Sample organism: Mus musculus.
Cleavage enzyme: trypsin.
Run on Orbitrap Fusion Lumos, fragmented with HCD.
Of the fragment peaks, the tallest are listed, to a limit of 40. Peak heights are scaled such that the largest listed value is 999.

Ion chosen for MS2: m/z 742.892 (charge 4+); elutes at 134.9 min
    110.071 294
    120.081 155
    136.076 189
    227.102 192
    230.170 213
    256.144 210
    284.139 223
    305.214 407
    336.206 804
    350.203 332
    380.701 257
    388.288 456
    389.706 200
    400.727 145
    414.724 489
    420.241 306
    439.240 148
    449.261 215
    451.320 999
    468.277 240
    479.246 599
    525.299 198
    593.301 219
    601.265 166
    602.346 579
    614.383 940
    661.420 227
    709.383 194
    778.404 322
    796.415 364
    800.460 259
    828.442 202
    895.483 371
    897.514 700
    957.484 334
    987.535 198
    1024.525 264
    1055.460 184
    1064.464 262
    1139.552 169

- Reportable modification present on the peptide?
  Yes; a TMTpro tag on the N-terminus, phosphorylation on S3, a TMTpro tag on K10 and a TMTpro tag on K16.

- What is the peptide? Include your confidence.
  (tmtpro)-DIS(ph)PEEIDLK(tmtpro)NEPWYK(tmtpro)
ID confidence: almost certain, 99%

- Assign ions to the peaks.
  y1	451.320
y2	614.383
y4	897.514
b3-H3PO4	602.346
whole tag	305.214
b6-H3PO4	957.484
b1	420.241
y3	800.460
int. DLK(tmtpro)	661.420
y4++	449.261
b5-H3PO4	828.442
b12-H3PO4++	987.535
imm(Y)	136.076
b6	1055.460

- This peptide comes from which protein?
  Sorbin and SH3 domain-containing protein 1 (Sorbs1, Q62417), residues 343 to 358.

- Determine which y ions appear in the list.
  y1, y2, y3 and y4.